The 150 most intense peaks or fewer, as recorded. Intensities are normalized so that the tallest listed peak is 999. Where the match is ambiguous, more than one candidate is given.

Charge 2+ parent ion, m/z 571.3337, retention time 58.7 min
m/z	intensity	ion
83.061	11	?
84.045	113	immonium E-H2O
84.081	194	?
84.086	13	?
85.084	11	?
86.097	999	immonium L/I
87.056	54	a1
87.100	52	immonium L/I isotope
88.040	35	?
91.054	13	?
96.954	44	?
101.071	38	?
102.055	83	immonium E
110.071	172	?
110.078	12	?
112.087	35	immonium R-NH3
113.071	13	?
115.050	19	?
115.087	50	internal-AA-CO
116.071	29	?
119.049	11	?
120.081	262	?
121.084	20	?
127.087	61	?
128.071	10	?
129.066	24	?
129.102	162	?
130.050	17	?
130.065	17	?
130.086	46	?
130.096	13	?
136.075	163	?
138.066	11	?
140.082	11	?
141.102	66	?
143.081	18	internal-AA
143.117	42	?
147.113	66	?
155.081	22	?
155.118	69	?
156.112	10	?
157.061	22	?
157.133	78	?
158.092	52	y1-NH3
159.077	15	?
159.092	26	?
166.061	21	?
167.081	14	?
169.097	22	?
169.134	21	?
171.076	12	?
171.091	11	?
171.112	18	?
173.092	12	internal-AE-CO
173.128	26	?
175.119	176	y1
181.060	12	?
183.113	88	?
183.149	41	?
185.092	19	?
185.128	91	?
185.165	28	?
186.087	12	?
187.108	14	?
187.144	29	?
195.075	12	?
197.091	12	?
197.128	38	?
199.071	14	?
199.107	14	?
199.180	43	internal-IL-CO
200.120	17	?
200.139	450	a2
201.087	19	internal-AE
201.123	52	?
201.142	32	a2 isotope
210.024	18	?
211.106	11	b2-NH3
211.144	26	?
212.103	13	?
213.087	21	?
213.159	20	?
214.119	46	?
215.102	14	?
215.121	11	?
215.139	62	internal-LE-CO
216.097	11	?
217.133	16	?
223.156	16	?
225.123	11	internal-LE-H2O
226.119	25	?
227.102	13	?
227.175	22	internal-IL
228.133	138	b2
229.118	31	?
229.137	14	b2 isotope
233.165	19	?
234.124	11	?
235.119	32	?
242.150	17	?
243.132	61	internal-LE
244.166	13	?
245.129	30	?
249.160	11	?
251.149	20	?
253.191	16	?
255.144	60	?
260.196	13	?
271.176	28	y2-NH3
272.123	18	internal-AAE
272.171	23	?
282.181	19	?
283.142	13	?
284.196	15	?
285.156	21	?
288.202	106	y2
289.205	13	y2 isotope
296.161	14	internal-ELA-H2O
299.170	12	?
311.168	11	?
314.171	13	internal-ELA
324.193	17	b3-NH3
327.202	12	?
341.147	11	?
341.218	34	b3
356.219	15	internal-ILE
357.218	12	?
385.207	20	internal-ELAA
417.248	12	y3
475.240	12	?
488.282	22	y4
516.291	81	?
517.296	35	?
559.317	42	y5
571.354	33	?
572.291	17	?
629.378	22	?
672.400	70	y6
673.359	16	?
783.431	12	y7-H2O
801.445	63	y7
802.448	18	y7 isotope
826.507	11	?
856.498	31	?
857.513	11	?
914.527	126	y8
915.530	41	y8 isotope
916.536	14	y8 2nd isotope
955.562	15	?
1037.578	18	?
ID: NILELAAEIR (prob. 0.99)
Elemental formula: C50H88N14O16
Monoisotopic mass: 1140.6503 Da
Error: +2.3 ppm
Explained intensity: 48%
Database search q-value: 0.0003
Neutral mass: 1140.653 Da
Likely also present: LAVNLIPFPR, charge 2, m/z 570.35; its peaks: b2 185.128, y2 272.171, b3 284.196, y4 516.291, y5 629.378, y7 856.498

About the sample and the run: Protease for the digest: trypsin. Precursor fragmentation: HCD.